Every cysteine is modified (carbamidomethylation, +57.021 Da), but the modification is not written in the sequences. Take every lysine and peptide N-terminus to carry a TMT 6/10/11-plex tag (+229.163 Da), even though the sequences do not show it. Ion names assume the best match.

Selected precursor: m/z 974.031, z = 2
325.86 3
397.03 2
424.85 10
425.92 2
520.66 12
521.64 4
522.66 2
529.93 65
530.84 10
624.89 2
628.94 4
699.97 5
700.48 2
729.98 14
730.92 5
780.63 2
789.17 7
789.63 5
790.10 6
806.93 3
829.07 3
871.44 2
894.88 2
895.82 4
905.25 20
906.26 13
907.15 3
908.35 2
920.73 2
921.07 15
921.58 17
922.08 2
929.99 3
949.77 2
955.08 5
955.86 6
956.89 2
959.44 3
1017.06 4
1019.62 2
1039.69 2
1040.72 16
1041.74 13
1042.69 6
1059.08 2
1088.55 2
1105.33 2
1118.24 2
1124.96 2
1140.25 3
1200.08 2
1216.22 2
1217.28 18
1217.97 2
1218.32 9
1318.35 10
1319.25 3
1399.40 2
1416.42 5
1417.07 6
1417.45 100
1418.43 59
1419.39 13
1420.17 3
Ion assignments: 529.93: y5+; 628.94: y6+; 729.98: y7+; 829.07: y8+; 1140.25: y11+; 806.93: b5+; 1017.06: b7+; 1118.24: b8+; 1217.28: b9+; 1318.35: b10+; 1417.45: b11+; 789.17: b5-H2O+; 1399.40: b11-H2O+; 530.84: y5+ isotope; 730.92: y7+ isotope; 1319.25: b10+ isotope; 1418.43: b11+ isotope
Peptide candidates:
1. LFDSDPITVTVPVEVS	unlikely
Neutral mass: 1946.047 Da

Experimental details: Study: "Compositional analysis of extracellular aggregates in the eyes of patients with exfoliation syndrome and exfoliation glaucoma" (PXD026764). Origin (species): Homo sapiens. Recorded for this sample: material: lens capsule; fraction: 23% acetonitrile elution step. Digestion enzyme: trypsin. Measured on Orbitrap Fusion (CID). Expect fragment mass errors of up to 0.5 m/z.